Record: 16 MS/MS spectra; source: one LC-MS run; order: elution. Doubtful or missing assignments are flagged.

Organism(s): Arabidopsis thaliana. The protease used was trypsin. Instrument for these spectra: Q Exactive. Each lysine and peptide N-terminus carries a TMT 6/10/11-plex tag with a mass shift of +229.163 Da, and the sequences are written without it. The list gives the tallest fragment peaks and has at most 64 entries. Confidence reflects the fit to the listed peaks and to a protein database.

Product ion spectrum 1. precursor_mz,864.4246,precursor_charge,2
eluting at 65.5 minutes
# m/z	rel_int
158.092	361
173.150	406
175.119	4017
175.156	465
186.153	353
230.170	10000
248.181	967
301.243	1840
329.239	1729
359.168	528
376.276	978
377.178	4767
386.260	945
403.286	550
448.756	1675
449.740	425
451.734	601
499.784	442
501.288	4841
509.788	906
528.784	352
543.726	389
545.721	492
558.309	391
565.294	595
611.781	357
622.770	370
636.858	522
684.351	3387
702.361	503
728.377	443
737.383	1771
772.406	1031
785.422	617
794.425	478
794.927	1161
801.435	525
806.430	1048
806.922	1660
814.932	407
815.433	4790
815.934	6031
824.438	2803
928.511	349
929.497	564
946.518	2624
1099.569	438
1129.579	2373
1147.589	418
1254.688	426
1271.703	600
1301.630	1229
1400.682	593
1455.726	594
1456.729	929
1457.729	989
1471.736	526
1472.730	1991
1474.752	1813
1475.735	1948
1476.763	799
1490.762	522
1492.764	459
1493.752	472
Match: VGDGGS[+79.9663]PKDSDR, 85%; or VGDGGSPKDS[+79.9663]DR, 10%
These differ only in where the modification sits.
Neutral mass: 1726.835 Da | Order taken from the database: G5-S6, P7-D9, S10-D11
Marked peaks (best match):
175.119 y1+
377.178 y3+
946.518 y6+
329.239 b1+
386.260 b2+
501.288 b3+
558.309 b4+
158.092 y1-NH3+
359.168 y3-H2O+
928.511 y6-H2O+
929.497 y6-NH3+
1129.579 y9-H3PO4+
565.294 y9-H3PO4++
1301.630 y11-H3PO4+
684.351 b6-H3PO4+
728.377 b11-H3PO4++
301.243 a1+
815.433 precursor-H3PO4++
772.406 internal PKDSD
230.170 tag ion
815.934 precursor-H3PO4++ iso1

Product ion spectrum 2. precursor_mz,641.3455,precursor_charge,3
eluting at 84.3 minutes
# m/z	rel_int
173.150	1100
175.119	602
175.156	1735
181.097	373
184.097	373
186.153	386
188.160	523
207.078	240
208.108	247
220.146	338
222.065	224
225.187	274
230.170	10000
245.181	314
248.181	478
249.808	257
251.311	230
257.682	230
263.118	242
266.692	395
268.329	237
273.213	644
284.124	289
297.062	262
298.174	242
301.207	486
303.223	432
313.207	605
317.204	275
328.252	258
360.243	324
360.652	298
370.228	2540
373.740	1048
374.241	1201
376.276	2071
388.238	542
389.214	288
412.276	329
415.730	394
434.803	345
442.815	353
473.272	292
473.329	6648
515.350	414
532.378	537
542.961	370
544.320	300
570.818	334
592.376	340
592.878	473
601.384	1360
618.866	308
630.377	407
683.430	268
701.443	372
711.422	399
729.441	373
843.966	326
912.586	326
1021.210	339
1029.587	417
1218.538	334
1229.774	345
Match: ASPT[+79.9663]VQPADVDRK, 75%; or AS[+79.9663]PTVQPADVDRK, 25%
These differ only in where the modification sits.
Neutral mass: 1921.015 Da
Marked peaks (best match):
376.276 y1+
532.378 y2+
266.692 y2++
373.740 y4++
1029.587 y7+
301.207 b1+
388.238 b2+
515.350 y2-NH3+
630.377 y3-NH3+
729.441 y4-NH3+
570.818 y8-NH3++
370.228 b2-H2O+
273.213 a1+
360.243 a2+
284.124 internal PAD
230.170 tag ion

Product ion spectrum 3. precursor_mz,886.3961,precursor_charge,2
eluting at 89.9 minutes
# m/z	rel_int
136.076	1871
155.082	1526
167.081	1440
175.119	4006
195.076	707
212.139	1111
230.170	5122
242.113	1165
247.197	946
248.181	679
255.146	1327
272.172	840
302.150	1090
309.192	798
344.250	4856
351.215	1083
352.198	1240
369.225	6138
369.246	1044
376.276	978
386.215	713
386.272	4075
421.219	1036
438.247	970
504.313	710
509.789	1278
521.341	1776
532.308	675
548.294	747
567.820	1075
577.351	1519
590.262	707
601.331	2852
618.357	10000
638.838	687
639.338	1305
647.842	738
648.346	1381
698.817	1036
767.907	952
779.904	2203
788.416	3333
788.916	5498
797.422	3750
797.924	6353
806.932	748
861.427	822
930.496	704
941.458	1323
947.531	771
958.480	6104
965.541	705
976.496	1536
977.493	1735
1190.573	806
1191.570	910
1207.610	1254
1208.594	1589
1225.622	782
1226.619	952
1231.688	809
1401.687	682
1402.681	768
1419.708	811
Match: RYS[+79.9663]PPYYS[+79.9663]PPR, 99%
Neutral mass: 1770.778 Da | Order taken from the database: Y2-S8
Marked peaks:
175.119 y1+
272.172 y2+
369.225 y3+
386.272 b1+
255.146 y2-NH3+
351.215 y3-H2O+
352.198 y3-NH3+
438.247 y4-H3PO4+
861.427 y7-H3PO4+
958.480 y8-H3PO4+
532.308 b2-NH3+
618.357 b3-H3PO4+
521.341 a2+
136.076 imm. Y
230.170 tag ion

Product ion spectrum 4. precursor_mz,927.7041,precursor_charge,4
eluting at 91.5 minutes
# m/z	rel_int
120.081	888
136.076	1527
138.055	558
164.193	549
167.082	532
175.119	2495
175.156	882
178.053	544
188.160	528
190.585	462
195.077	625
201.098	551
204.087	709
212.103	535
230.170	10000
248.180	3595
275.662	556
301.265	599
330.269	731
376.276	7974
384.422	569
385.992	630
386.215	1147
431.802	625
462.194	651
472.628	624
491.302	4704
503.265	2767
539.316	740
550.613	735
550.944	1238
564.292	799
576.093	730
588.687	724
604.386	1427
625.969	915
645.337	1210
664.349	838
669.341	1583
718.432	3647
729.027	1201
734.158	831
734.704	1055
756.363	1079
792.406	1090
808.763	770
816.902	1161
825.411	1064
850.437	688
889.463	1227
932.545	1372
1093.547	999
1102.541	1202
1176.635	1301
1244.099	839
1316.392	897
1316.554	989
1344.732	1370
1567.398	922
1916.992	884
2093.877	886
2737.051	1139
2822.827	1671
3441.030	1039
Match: SGEPS[+79.9663]PRRDVAGGGDGVQM[+15.9949]ANPAGSTGGVNLDK, 90%
Species: Arabidopsis thaliana | Neutral mass: 3706.787 Da | Order taken from the database: S1-E3, P4-N21, P22-A23, G24-V29
Marked peaks:
376.276 y1+
491.302 y2+
604.386 y3+
718.432 y4+
1176.635 y10+
1344.732 y12+
503.265 b3+
669.341 b5-H3PO4+
825.411 b15-H3PO4++
230.170 tag ion

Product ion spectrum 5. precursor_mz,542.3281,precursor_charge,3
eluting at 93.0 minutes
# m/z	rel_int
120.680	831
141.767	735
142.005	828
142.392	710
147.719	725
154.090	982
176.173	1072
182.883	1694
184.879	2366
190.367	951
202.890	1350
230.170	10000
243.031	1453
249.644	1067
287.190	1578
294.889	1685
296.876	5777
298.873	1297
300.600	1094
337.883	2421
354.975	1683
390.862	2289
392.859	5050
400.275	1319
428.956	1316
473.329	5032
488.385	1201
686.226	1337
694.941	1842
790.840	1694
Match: GLVEKS[+79.9663]PK, 90%
Neutral mass: 1623.962 Da | Order taken from the database: V3-S6, P7-K8
Marked peaks:
473.329 y2+
287.190 b1+
400.275 b2+
230.170 tag ion

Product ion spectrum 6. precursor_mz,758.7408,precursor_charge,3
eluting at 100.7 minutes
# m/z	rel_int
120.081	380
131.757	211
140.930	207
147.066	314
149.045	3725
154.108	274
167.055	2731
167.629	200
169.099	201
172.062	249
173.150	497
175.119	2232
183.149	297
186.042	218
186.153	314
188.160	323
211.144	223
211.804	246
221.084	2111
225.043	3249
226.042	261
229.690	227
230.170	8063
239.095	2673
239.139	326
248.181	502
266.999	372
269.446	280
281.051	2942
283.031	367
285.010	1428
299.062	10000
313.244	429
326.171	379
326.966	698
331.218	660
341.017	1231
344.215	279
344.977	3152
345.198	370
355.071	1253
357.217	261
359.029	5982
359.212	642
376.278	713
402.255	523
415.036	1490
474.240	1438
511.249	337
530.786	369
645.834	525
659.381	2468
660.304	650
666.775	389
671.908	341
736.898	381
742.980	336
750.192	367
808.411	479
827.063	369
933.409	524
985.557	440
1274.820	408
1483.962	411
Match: EDGEASDKPLDNAVLSR, 90%
Neutral mass: 2273.201 Da | Order taken from the database: G3-E4, A5-D7, P9-D11, N12-S16
Marked peaks:
175.119 y1+
659.381 y6+
359.212 b1+
474.240 b2+
660.304 b4+
933.409 b7+
645.834 b8++
808.411 b11++
331.218 a1+
230.170 tag ion

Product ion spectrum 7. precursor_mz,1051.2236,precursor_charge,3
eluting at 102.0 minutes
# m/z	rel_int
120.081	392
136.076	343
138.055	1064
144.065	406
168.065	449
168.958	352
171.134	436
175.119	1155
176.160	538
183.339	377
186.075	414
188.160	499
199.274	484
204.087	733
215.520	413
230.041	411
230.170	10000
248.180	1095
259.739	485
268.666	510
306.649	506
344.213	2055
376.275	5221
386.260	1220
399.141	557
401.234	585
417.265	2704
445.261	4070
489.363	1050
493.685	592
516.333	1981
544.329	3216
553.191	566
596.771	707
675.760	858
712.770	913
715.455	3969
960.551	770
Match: NTVPEQET[+79.9663]PKVATEESSAPEIK, 70%; or NTVPEQETPKVAT[+79.9663]EESSAPEIK, 15%; or another sequence or form, 15%
These differ only in where the modification sits.
Species: Arabidopsis thaliana | Neutral mass: 3150.649 Da
Marked peaks (best match):
376.275 y1+
489.363 y2+
715.455 y4+
960.551 y7+
344.213 b1+
445.261 b2+
544.329 b3+
417.265 a2+
516.333 a3+
230.170 tag ion

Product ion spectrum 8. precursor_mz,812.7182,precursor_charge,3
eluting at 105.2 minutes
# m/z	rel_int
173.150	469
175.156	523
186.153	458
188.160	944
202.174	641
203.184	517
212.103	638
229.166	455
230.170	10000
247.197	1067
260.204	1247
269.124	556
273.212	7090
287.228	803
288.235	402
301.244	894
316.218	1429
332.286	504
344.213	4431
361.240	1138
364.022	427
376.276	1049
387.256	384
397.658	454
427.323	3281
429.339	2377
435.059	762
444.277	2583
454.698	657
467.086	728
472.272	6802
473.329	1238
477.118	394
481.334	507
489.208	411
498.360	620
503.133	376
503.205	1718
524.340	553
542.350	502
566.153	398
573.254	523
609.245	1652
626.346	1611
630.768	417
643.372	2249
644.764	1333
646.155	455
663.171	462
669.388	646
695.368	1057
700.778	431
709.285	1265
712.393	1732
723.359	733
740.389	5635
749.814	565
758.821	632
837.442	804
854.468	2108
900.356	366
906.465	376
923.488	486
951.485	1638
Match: NQPGDS[+79.9663]SSFMAMQEQLK, 55%; or NQPGDSS[+79.9663]SFMAMQEQLK, 20%; or NQPGDSSS[+79.9663]FMAMQEQLK, 10%
These differ only in where the modification sits.
Species: Arabidopsis thaliana | Neutral mass: 2435.133 Da
Marked peaks (best match):
376.276 y1+
344.213 b1+
472.272 b2+
626.346 b4+
723.359 b5-H2O+
316.218 a1+
444.277 a2+
230.170 tag ion

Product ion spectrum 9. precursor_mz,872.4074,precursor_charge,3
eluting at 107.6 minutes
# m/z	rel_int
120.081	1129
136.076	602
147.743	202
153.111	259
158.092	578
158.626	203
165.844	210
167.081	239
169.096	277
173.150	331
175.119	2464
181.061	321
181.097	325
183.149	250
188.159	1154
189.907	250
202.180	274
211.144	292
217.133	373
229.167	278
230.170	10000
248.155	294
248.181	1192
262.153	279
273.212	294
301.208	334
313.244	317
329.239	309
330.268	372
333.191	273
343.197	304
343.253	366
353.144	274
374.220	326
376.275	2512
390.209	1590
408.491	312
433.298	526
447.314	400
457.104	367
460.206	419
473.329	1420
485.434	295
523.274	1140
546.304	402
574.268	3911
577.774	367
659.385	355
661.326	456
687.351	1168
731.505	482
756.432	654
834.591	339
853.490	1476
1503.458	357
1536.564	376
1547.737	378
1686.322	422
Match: NDDIM[+15.9949]NNSFTPST[+79.9663]PPLSAVNR, 50%; or NDDIM[+15.9949]NNSFT[+79.9663]PSTPPLSAVNR, 25%; or NDDIM[+15.9949]NNSFTPS[+79.9663]TPPLSAVNR, 10%; or NDDIM[+15.9949]NNS[+79.9663]FTPSTPPLSAVNR, 10%
These differ only in where the modification sits.
Neutral mass: 2614.200 Da
Marked peaks (best match):
175.119 y1+
546.304 y5+
659.385 y6+
756.432 y7+
853.490 y8+
574.268 b3+
687.351 b4+
158.092 y1-NH3+
120.081 imm. F
230.170 tag ion

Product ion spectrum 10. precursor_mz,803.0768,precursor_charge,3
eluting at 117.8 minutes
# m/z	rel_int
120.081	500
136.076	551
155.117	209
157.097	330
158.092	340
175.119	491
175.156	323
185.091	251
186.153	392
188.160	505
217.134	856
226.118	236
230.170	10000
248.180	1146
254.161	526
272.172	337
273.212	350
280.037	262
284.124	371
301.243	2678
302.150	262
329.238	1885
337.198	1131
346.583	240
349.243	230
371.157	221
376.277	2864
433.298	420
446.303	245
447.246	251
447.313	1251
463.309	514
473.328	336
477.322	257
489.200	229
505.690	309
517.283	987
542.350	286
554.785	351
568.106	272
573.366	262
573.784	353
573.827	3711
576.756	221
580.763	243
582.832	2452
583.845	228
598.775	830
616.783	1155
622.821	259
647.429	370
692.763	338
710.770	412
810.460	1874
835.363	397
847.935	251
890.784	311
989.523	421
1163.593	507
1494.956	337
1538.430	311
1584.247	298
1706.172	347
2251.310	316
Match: VPFGYSPADPRT[+79.9663]PSYSK, 90%
Neutral mass: 2406.209 Da | Order taken from the database: P2-F3, G4-D9, P10-T12, P13-Y15
Marked peaks:
376.277 y1+
463.309 y2+
810.460 y5+
622.821 y8++
329.238 b1+
573.366 b3+
1163.593 b9+
447.246 y6-H3PO4++
573.827 y8-H3PO4++
301.243 a1+
284.124 internal PAD
302.150 internal PFG
371.157 internal SPAD
120.081 imm. F
136.076 imm. Y
230.170 tag ion

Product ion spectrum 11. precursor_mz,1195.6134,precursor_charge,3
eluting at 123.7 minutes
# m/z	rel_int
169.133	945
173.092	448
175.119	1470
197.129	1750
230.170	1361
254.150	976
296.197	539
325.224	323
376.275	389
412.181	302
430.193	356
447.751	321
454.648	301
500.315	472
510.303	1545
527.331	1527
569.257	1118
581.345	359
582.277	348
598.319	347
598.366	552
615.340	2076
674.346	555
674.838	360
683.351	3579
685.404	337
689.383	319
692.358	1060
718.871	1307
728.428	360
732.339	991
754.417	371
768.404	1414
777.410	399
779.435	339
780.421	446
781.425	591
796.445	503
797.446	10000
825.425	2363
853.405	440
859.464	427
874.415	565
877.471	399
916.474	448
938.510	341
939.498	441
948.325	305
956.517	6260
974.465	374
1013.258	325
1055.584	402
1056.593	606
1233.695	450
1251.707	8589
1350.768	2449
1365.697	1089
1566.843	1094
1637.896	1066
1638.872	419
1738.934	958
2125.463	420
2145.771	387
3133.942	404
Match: NRDLS[+79.9663]PPSTADAVNVTATDVPVVPSSSAPGVVR, 95%
Neutral mass: 3583.818 Da | Order taken from the database: N1-R2, S5-D11, A12-N14, T18-D19, P21-V22, P29-V32
Marked peaks:
175.119 y1+
527.331 y5+
598.366 y6+
685.404 y7+
859.464 y9+
956.517 y10+
1055.584 y11+
1251.707 y13+
1350.768 y14+
1566.843 y16+
1637.896 y17+
1738.934 y18+
500.315 b2+
615.340 b3+
728.428 b4+
732.339 b11++
874.415 b14++
974.465 b16++
510.303 y5-NH3+
581.345 y6-NH3+
754.417 y8-H2O+
938.510 y10-H2O+
939.498 y10-NH3+
1233.695 y13-H2O+
598.319 b3-NH3+
797.446 b5-H3PO4+
447.751 b6-H3PO4++
1365.697 b11-H3PO4+
683.351 b11-H3PO4++
718.871 b12-H3PO4++
768.404 b13-H3PO4++
825.425 b14-H3PO4++
169.133 internal VP-CO
173.092 internal TA
197.129 internal VP
254.150 internal PGV
296.197 internal VPV
430.193 internal PSSSA
569.257 internal PPSTAD
230.170 tag ion

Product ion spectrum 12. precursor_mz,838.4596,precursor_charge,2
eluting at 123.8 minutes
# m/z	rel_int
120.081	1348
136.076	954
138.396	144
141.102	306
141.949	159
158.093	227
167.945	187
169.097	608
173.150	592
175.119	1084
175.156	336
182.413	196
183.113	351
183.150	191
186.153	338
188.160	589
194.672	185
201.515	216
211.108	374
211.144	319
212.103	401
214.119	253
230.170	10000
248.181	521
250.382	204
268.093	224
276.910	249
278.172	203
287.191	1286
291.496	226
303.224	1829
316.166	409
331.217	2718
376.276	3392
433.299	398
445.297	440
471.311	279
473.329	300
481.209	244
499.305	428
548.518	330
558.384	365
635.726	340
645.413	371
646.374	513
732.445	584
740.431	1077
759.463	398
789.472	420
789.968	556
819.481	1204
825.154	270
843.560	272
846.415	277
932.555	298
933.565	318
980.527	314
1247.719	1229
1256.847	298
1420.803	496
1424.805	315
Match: TPAFLSSSLS[+79.9663]K, 95%
Neutral mass: 1674.905 Da | Order taken from the database: P2-A3, S6-S10
Marked peaks:
376.276 y1+
331.217 b1+
499.305 b3+
646.374 b4+
759.463 b5+
445.297 y2-H3PO4+
558.384 y3-H3PO4+
645.413 y4-H3PO4+
732.445 y5-H3PO4+
819.481 y6-H3PO4+
932.555 y7-H3PO4+
1247.719 y10-H3PO4+
303.224 a1+
471.311 a3+
789.472 precursor-H3PO4++
316.166 internal PAF
120.081 imm. F
230.170 tag ion
789.968 precursor-H3PO4++ iso1
933.565 y7-H3PO4+ iso1

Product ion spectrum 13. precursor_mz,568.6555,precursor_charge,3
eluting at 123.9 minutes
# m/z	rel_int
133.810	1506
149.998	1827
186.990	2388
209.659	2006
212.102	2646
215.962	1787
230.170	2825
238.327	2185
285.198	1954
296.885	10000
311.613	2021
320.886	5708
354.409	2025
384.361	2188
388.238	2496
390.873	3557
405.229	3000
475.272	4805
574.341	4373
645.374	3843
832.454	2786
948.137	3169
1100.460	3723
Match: ASSVAQVVTSLQER, 90%
Species: Arabidopsis thaliana | Neutral mass: 1702.945 Da | Order taken from the database: A1-S2, Q6-V7, V8-R14
Marked peaks:
832.454 y7+
388.238 b2+
475.272 b3+
574.341 b4+
645.374 b5+
230.170 tag ion

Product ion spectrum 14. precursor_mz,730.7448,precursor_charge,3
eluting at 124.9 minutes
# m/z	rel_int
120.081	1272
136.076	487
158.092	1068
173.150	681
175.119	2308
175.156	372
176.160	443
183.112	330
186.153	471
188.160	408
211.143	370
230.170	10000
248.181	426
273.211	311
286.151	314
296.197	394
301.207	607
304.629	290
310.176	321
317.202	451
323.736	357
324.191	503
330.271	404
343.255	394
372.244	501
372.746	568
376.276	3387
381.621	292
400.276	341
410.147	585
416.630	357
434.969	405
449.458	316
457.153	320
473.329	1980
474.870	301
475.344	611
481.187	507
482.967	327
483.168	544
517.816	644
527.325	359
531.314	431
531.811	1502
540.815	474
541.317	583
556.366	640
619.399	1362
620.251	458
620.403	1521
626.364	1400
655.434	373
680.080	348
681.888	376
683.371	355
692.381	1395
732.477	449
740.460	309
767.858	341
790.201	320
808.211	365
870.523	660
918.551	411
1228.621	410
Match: SKS[+79.9663]FGNLGEIGSVK, 95%
Neutral mass: 2189.213 Da | Order taken from the database: K2-L7, G8-E9, G11-S12
Marked peaks:
376.276 y1+
475.344 y2+
619.399 y4+
732.477 y5+
918.551 y7+
317.202 b1+
372.244 b3-H3PO4++
531.314 b6-H3PO4++
120.081 imm. F
230.170 tag ion

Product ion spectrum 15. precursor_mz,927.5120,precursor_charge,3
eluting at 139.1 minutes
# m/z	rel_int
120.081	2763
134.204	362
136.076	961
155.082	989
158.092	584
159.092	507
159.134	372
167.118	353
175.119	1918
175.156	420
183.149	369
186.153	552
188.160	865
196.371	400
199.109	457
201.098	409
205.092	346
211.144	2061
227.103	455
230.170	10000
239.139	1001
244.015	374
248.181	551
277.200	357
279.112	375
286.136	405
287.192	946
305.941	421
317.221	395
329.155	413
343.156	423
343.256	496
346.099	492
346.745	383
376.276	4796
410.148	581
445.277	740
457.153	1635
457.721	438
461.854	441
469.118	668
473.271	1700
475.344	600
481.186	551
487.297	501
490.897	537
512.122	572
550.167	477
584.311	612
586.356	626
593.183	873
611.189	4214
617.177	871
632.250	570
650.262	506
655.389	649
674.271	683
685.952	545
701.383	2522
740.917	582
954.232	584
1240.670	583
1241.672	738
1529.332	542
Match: GWIDQT[+79.9663]SLTASRPGSGIVVAVK, 40%; or GWIDQTSLTASRPGS[+79.9663]GIVVAVK, 20%; or GWIDQTS[+79.9663]LTASRPGSGIVVAVK, 15%; or GWIDQTSLTAS[+79.9663]RPGSGIVVAVK, 5%; or another sequence or form, 20%
These differ only in where the modification sits.
Neutral mass: 2779.514 Da
Marked peaks (best match):
376.276 y1+
475.344 y2+
287.192 b1+
473.271 b2+
586.356 b3+
701.383 b4+
445.277 a2+
159.092 imm. W
230.170 tag ion

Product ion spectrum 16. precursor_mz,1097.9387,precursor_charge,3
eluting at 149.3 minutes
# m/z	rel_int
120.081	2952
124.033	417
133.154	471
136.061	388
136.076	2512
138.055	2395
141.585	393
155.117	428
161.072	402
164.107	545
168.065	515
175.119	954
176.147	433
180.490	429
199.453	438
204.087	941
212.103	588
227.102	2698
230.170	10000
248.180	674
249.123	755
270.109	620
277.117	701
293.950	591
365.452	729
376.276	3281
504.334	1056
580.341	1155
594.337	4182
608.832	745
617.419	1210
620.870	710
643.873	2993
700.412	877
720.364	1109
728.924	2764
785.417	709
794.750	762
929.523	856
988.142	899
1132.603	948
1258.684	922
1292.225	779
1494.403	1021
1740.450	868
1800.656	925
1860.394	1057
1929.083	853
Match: SKPETGEVIGVFESLQPSDTDLGAK, 90%
Neutral mass: 3290.794 Da | Order taken from the database: S1-E7, V11-Q16, P17-D21, G23-A24
Marked peaks:
376.276 y1+
504.334 y3+
617.419 y4+
1132.603 y9+
594.337 b7++
643.873 b8++
700.412 b9++
728.924 b10++
120.081 imm. F
230.170 tag ion